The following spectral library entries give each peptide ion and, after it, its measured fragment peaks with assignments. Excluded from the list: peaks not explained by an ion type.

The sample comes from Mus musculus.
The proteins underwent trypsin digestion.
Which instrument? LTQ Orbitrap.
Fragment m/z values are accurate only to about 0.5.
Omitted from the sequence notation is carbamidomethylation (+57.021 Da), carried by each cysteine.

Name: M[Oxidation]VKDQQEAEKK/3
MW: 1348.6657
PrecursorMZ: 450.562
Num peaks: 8
429.5 100 b7-H2O(2+)
438.5 22 b7(2+)
473.8 16 b8(2+)
475.4 24 y4
488.5 26 y8(2+)
490.3 25 b4
552.3 13 y9(2+)
604.4 13 y5
Certainty: high, 99%

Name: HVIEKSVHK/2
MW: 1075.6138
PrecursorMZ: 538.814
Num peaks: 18
209.1 14 a2
237.0 32 b2
266.2 6 y2-H2O
332.3 7 b3-H2O
452.3 7 y4-H2O
461.2 10 b4-H2O
466.1 19 b8(2+)
470.3 11 y4
479.3 9 b4
530.0 100 prec-H2O(2+)
598.5 6 y5
607.3 6 b5
694.5 7 b6
727.4 7 y6
776.6 4 b7-NH3
840.6 45 y7
930.6 5 b8
931.7 4 b8 13C
Certainty: high, 99%

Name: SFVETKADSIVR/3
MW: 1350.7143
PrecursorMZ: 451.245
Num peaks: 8
207.1 16 a2
235.0 12 b2
334.2 3 b3
347.2 2 b6(2+)
501.0 8 y9-H2O(2+)
510.0 19 y9(2+)
550.5 11 y10-H2O(2+)
559.5 100 y10(2+)
Certainty: high, 99%

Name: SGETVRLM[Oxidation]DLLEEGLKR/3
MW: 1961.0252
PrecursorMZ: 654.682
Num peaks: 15
357.2 17 b4-H2O
473.4 51 y4
479.6 100 y8(2+)
503.5 17 b9(2+)
602.5 66 y5
603.6 18 y5 13C
713.4 20 y6-H2O
731.5 97 y6
732.5 42 y6 13C
794.6 26 y13(2+)
844.7 76 y7 or y14(2+)
909.5 21 y15(2+)
957.6 12 y8
1005.5 66 b9
1006.4 20 b9 13C
Certainty: high, 99%

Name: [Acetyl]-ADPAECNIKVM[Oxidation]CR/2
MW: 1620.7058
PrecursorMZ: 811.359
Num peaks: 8
482.3 3 y3
581.3 3 y4
697.6 100 y11(2+)
709.3 5 y5
710.5 2 y5 13C
936.5 2 y7
1096.5 4 y8
1097.5 2 y8 13C
Certainty: high, 99%

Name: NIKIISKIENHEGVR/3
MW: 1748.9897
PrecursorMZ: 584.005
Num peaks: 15
331.4 15 y3
447.0 56 b8-H2O(2+)
460.4 13 y4
477.3 17 y8(2+)
520.4 10 b9(2+)
541.8 16 y9(2+)
597.4 12 y5
641.5 58 y11(2+)
698.0 99 y12(2+)
710.7 11 b12(2+)
711.3 29 y6
712.5 10 y6 13C
762.0 100 y13(2+)
788.7 11 b14(2+)
840.4 13 y7
Certainty: high, 99%